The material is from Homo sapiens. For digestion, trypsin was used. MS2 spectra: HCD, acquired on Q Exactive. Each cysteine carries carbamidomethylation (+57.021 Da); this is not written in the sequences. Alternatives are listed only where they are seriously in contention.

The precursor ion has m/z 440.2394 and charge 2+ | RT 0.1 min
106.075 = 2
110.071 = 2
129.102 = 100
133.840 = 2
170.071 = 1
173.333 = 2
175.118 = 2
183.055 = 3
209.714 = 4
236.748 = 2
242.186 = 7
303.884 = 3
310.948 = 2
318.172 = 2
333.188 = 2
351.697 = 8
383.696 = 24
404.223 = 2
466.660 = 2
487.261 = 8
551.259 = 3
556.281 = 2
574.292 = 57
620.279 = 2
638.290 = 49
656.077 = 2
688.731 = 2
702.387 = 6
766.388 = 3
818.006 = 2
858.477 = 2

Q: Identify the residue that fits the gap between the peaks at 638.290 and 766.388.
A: The difference is 128.098, which corresponds to lysine (K), residue mass 128.095.

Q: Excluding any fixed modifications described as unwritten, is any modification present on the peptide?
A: Yes. Reportable: oxidation on M4.

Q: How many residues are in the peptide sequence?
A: Its length is 8 residues.

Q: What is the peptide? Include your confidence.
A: IKSM[+15.9949]AASR (very strong)

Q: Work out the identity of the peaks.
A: 175.118 y1; 333.188 y3; 404.223 y4; 551.259 y5; 638.290 y6; 766.388 y7; 383.696 y7²⁺; 242.186 b2; 487.261 y5-CH4SO; 574.292 y6-CH4SO; 620.279 y6-H2O; 702.387 y7-CH4SO; 351.697 y7-CH4SO²⁺